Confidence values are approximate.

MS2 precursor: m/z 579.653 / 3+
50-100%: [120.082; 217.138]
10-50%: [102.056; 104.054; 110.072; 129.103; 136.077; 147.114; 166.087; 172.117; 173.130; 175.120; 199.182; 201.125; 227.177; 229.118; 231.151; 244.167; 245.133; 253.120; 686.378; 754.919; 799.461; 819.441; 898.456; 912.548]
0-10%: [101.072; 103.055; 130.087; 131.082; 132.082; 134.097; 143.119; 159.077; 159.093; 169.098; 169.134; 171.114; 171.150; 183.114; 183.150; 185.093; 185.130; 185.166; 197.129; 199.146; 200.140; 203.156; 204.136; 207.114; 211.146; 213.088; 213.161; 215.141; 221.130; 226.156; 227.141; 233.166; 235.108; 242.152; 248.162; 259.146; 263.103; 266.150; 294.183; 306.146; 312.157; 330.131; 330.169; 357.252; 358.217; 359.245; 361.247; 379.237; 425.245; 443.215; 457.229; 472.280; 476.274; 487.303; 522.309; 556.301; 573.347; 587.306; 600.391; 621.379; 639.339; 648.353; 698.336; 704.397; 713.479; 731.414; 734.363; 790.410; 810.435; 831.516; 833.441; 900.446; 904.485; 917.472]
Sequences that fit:
* VETFDREFLLQIAR 99%
Modified residues: none
Elemental formula: C79H125N21O23
Monoisotopic mass: 1735.9257 Da
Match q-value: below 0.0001
Protein's organism: Candida albicans
Explained peaks:
* 101.072 = imm(Q)
* 102.056 = imm(E)
* 120.082 = imm(F)
* 175.120 = y1
* 201.125 = a2
* 229.118 = b2
* 312.157 = b3-18
* 330.169 = b3
* 359.245 = y3
* 487.303 = y4
* 573.347 = y9^2+
* 600.391 = y5
* 704.397 = y11^2+
* 713.479 = y6
* 754.919 = y12^2+
* 810.435 = y13-18^2+
* 819.441 = y13^2+
Likely also present: MILLVDDLPK (2+), giving y1 147.114, y2 244.167, b2 245.133, y3 357.252, b3 358.217, y4 472.280, y5 587.306, y6 686.378, y7 799.461, y8 912.548

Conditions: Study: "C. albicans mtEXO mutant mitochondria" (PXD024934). The sample comes from Candida albicans. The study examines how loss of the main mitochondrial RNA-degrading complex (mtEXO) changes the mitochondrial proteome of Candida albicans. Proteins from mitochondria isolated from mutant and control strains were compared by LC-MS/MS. Experimental condition: material: isolated mitochondria; extract: FASP trypsin digest. Proteins were subjected to digestion with trypsin. Fragmentation by HCD; spectra measured on LTQ Orbitrap Elite.